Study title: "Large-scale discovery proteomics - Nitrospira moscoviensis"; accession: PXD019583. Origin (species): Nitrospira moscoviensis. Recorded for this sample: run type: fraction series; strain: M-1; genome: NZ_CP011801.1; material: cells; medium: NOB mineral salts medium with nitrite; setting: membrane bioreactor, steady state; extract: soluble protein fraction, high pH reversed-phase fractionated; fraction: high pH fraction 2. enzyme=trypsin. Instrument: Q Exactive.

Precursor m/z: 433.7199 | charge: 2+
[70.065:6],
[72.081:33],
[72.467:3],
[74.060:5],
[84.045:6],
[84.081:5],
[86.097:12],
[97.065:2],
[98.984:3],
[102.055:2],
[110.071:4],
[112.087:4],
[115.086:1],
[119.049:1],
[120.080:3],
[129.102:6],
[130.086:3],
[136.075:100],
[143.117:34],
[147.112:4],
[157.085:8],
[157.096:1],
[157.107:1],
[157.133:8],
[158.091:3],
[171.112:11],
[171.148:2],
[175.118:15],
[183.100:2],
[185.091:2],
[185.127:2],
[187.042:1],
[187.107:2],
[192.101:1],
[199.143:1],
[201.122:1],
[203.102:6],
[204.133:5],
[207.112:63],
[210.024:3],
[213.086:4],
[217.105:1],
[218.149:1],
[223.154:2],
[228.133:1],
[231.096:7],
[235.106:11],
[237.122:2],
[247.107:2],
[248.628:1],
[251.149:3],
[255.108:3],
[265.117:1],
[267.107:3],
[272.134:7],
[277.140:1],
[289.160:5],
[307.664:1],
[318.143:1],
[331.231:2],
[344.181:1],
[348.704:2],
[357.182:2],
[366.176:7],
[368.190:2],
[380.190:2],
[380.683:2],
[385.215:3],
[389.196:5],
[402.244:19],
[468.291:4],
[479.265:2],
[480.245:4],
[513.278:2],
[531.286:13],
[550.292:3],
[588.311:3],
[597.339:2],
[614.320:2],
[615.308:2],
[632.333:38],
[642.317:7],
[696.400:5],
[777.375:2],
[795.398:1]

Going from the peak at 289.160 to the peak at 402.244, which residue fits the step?
Peak-to-peak difference 113.084; matches leucine or isoleucine (L/I), residue mass 113.084.

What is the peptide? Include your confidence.
AYTELNR 99%

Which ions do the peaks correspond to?
175.118 is y1 | 289.160 is y2 | 402.244 is y3 | 531.286 is y4 | 632.333 is y5 | 795.398 is y6 | 235.106 is b2 | 157.107 is y1-H2O | 158.091 is y1-NH3 | 272.134 is y2-NH3 | 385.215 is y3-NH3 | 513.278 is y4-H2O | 614.320 is y5-H2O | 615.308 is y5-NH3 | 307.664 is y5-H2O++ | 389.196 is y6-H2O++ | 318.143 is b3-H2O | 207.112 is a2 | 203.102 is internal TE-CO | 213.086 is internal TE-H2O | 228.133 is internal LN | 231.096 is internal TE | 237.122 is internal YT-CO | 247.107 is internal YT-H2O | 265.117 is internal YT | 344.181 is internal TEL | 74.060 is imm(T) | 84.045 is imm(E-H2O) | 86.097 is imm(L/I) | 102.055 is imm(E) | 112.087 is imm(R-NH3) | 136.075 is imm(Y)

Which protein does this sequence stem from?
Trigger factor (tig, A0A0K2G6S9), residues 33 to 39.

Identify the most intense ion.
The peak at m/z 136.075 belongs to imm(Y), i.e. the immonium ion of tyrosine.